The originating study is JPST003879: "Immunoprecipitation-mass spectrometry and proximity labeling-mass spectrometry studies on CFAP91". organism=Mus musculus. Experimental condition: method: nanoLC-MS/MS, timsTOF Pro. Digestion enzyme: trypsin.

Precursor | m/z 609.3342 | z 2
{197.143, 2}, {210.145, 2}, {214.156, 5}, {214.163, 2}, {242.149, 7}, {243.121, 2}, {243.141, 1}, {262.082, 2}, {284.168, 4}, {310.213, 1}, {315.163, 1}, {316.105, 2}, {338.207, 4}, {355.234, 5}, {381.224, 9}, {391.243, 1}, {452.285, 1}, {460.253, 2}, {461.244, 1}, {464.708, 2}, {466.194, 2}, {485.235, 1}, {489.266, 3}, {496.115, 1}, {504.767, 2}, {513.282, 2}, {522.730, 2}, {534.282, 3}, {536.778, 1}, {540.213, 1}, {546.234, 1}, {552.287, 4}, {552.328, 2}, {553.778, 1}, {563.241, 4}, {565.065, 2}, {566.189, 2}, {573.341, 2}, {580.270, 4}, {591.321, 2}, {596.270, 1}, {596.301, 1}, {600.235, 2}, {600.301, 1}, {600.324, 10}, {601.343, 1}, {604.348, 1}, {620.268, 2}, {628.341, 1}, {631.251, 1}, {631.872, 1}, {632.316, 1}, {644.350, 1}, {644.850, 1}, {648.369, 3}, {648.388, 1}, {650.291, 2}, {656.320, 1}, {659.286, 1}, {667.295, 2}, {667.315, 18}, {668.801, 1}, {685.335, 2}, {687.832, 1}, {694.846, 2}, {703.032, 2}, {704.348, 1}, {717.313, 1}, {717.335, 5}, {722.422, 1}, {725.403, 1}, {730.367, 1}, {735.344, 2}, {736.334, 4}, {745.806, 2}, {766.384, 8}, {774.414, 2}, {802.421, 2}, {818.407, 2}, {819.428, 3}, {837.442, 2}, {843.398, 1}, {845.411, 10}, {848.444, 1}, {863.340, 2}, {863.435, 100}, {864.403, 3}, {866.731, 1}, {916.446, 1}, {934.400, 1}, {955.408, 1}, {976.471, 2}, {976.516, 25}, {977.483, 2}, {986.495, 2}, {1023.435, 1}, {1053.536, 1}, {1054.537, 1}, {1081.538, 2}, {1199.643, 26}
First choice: QILPVDGNPHK
Estimated confidence: 99%
Not ruled out: -
Modifications: none
Molecular formula: C54H88N16O16
Theoretical neutral mass: 1216.6564 Da
Precursor mass error: -2.1 ppm
Share of listed intensity explained: 57%
Backbone bonds with an ion: 7 of 10
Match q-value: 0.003
Source protein: Cilia- and flagella-associated protein 251 (Cfap251, E9Q743)
Position in protein: 1023-1033
Taxon: Mus musculus
Annotated peaks:
| m/z | ion |
|---|---|
| 214.156 | a2 |
| 242.149 | b2 |
| 284.168 | y2 |
| 310.213 | internal LPV |
| 338.207 | b3-NH3 |
| 355.234 | b3 |
| 381.224 | y3 |
| 452.285 | b4 |
| 552.287 | y5 |
| 580.270 | internal PVDGNP |
| 600.324 | precursor-H2O(2+) |
| 648.369 | b6-H2O |
| 650.291 | y6-NH3 |
| 667.315 | y6 |
| 766.384 | y7 |
| 819.428 | b8-H2O |
| 837.442 | b8 |
| 863.435 | y8 |
| 976.516 | y9 |
| 1053.536 | b10-H2O |
| 1054.537 | b10-NH3 |